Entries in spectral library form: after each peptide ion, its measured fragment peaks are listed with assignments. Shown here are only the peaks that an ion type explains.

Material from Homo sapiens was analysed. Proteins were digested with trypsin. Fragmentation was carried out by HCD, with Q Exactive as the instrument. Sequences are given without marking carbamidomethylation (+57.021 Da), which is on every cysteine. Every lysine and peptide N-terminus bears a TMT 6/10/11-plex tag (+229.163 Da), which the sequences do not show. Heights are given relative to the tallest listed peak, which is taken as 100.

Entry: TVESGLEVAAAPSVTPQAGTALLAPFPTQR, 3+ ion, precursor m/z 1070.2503
1952.054 [12] = y19
1668.906 [8] = y16
1567.859 [41] = y15
1549.847 [3] = y15-H2O
1342.744 [11] = y13
1271.709 [14] = y12
1257.687 [36] = b11
1214.682 [4] = y11
1186.651 [39] = b10
1115.614 [38] = b9
1113.640 [9] = y10
1044.576 [38] = b8
1042.603 [12] = y9
945.508 [100] = b7
929.520 [15] = y8
927.499 [3] = b7-H2O
917.514 [7] = a7
799.408 [4] = y7-NH3
745.398 [52] = y6
728.372 [6] = y6-NH3
703.382 [39] = b5
685.371 [4] = b5-H2O
646.360 [9] = b4
559.328 [15] = b3
526.262 [3] = internal-PQAGTA
501.278 [16] = y4
484.250 [11] = y4-NH3
455.224 [4] = internal-PQAGT
430.285 [8] = b2
385.207 [9] = internal-PSVT
354.177 [4] = internal-PQAG
331.218 [7] = b1
327.166 [5] = internal-TPQ
309.156 [4] = internal-TPQ-H2O
297.155 [9] = internal-PQA
284.160 [6] = internal-PSV
266.150 [11] = internal-PSV-H2O
243.133 [4] = internal-LE
230.170 [7] = whole tag
226.118 [20] = internal-PQ
201.123 [3] = internal-VT
198.124 [3] = internal-PQ-CO
185.092 [12] = internal-PS
175.119 [7] = y1
171.113 [5] = internal-GL
167.081 [11] = internal-PS-H2O
Est. probability: 99%

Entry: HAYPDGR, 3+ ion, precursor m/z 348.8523
444.219 [27] = y4
438.266 [48] = b2
427.192 [4] = y4-NH3
410.270 [5] = a2
367.229 [73] = b1
347.166 [20] = y3
339.235 [18] = a1
330.141 [3] = y3-NH3
232.140 [100] = y2
230.170 [67] = whole tag
222.613 [13] = y4²⁺
215.114 [10] = y2-NH3
184.118 [13] = b1²⁺
175.119 [13] = y1
158.092 [12] = y1-NH3
157.109 [2] = y1-H2O
136.076 [93] = imm. Y
Est. probability: 99%

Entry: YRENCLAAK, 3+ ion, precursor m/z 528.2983
935.421 [5] = b5-NH3
775.394 [11] = b4-NH3
661.350 [5] = b3-NH3
631.434 [9] = y4
568.789 [7] = b7²⁺
533.269 [4] = b6²⁺
532.306 [5] = b2-NH3
522.289 [16] = precursor-H2O³⁺
518.350 [36] = y3
476.729 [4] = b5²⁺
447.313 [33] = y2
393.234 [5] = b1
388.199 [5] = b4-NH3²⁺
376.275 [62] = y1
230.170 [100] = whole tag
136.076 [11] = imm. Y
133.043 [9] = imm. C(cam)
Est. probability: 98%